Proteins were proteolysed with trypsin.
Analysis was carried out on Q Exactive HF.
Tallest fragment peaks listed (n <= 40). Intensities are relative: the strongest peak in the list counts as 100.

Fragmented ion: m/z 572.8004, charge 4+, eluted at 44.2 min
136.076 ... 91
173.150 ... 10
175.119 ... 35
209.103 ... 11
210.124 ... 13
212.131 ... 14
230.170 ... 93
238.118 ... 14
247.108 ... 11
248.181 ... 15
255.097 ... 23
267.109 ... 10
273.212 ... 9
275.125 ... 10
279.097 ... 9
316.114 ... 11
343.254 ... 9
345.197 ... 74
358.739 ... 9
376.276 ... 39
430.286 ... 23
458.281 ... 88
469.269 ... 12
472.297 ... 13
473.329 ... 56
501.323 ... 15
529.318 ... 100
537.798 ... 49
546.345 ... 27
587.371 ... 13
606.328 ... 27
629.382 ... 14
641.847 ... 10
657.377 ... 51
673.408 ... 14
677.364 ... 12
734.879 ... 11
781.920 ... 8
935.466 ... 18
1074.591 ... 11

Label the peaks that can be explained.
136.076  imm. Y
175.119  y1
209.103  AH internal
230.170  cleaved tag
267.109  HE internal
275.125  HH internal
279.097  YD internal
345.197  b1
430.286  a2
458.281  b2
469.269  y5++
501.323  a3
529.318  b3
537.798  y6++
606.328  y7++
629.382  a4
641.847  y8++
657.377  b4
677.364  y9++
734.879  y10++
935.466  b6
1074.591  y6

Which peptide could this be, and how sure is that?
[TMT6plex]-DLAQYDAAHHEEFK[TMT6plex]R
Confidence: confident, 99%
Other contenders: -

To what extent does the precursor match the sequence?
Expected m/z 572.8011; deviation -1.1 ppm.

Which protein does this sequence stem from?
Nucleobindin-1 (Nucb1, Q02819), residues 163 to 177.

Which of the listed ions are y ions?
y1, y5, y6, y7, y8, y9 and y10.

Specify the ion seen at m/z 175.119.
The peak at m/z 175.119 is assigned to y1, which represents the last residue (R), charge 1+.